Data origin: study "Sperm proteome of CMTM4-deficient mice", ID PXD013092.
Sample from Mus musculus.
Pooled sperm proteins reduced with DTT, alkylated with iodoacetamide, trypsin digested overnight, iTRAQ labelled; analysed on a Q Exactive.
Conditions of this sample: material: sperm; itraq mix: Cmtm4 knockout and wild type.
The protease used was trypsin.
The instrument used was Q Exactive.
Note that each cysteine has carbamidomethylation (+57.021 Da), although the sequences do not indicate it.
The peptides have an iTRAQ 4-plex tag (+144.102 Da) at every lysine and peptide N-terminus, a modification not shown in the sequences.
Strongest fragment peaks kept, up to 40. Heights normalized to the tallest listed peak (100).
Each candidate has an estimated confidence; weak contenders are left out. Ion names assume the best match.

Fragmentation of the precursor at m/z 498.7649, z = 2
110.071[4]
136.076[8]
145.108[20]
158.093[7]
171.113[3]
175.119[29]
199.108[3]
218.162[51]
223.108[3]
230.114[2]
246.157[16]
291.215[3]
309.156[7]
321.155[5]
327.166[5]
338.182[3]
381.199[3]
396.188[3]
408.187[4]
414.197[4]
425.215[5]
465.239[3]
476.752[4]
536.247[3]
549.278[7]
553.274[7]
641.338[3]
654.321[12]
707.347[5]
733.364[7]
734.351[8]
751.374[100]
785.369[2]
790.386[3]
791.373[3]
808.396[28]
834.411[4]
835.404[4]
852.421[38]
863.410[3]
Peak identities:
* 175.119 = y_1 +R
* 338.182 = y_2 +Y
* 425.215 = y_3 +S
* 553.274 = y_4 +Q
* 654.321 = y_5 +T
* 751.374 = y_6 +P
* 246.157 = b_1 +T
* 158.093 = y_1-NH3
* 321.155 = y_2-NH3
* 408.187 = y_3-NH3
* 536.247 = y_4-NH3
* 733.364 = y_6-H2O
* 734.351 = y_6-NH3
* 641.338 = b_5-H2O
* 218.162 = a_1
* 171.113 = int PT-CO
* 199.108 = int PT
* 230.114 = int TQ
* 309.156 = int PTQ-H2O
* 327.166 = int PTQ
* 414.197 = int PTQS
* 136.076 = Y immonium
* 145.108 = tag ion
Hits:
1. TPTQSYR - very high, 99%
Modified residues: only the fixed ones | Calculated monoisotopic mass: 995.5158 Da | Intensity explained: 72% | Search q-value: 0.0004 | Protein's organism: Mus musculus | Observed mass: 995.515 Da | Order not shown by the fragments: none